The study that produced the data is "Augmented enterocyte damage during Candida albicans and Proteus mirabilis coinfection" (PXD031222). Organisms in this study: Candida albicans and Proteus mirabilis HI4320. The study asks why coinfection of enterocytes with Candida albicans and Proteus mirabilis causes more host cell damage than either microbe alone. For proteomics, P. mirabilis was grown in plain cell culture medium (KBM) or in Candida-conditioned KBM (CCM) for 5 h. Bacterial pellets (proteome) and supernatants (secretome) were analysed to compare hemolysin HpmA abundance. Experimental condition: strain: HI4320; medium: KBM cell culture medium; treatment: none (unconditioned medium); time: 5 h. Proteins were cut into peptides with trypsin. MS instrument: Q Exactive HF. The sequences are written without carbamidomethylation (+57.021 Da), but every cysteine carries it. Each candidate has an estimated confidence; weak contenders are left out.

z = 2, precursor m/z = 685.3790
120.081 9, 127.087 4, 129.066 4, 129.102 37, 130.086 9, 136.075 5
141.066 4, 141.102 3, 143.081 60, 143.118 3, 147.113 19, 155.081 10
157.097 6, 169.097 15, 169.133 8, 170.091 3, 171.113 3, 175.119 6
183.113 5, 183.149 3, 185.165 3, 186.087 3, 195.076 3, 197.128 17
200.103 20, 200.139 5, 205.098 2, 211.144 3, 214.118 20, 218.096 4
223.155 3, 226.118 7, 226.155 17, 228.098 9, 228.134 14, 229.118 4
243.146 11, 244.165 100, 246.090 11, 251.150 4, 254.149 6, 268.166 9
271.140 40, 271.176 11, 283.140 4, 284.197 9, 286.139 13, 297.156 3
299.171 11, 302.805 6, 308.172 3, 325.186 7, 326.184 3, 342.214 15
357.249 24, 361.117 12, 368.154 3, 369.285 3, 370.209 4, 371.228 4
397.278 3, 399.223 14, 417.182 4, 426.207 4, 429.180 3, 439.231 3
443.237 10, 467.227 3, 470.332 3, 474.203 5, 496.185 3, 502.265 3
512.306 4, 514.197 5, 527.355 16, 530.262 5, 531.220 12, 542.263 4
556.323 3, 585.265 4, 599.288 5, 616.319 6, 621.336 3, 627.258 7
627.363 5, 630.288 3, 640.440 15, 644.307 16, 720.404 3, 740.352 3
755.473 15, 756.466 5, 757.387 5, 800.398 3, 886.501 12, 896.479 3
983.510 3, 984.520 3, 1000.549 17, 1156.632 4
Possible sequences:
* AAAGVNMDLGLLPK (confidence 0.99)
PTMs: none
Monoisotopic mass: 1368.7435 Da
Share of listed intensity explained: 60%
Bond coverage: 12 of 13
Protein match: Fumarate hydratase class II (fumC, B4EVY7)
Protein's organism: Proteus mirabilis
Residues the ladder does not order: none
Fragment matches:
* 129.102 = y1-18
* 130.086 = y1-17
* 143.081 = b2
* 147.113 = y1
* 200.103 = internal AAG
* 214.118 = b3
* 226.155 = y2-18
* 228.134 = internal AGV
* 243.146 = a4
* 244.165 = y2
* 271.140 = b4
* 284.197 = internal LGL
* 286.139 = internal DLG
* 299.171 = internal AAGV
* 342.214 = a5
* 357.249 = y3
* 361.117 = internal NMD
* 370.209 = b5
* 397.278 = internal LGLL
* 399.223 = internal DLGL
* 417.182 = internal MDLG
* 467.227 = b6-17
* 470.332 = y4
* 474.203 = internal NMDL
* 527.355 = y5
* 640.440 = y6
* 755.473 = y7
* 886.501 = y8
* 1000.549 = y9
* 1156.632 = y11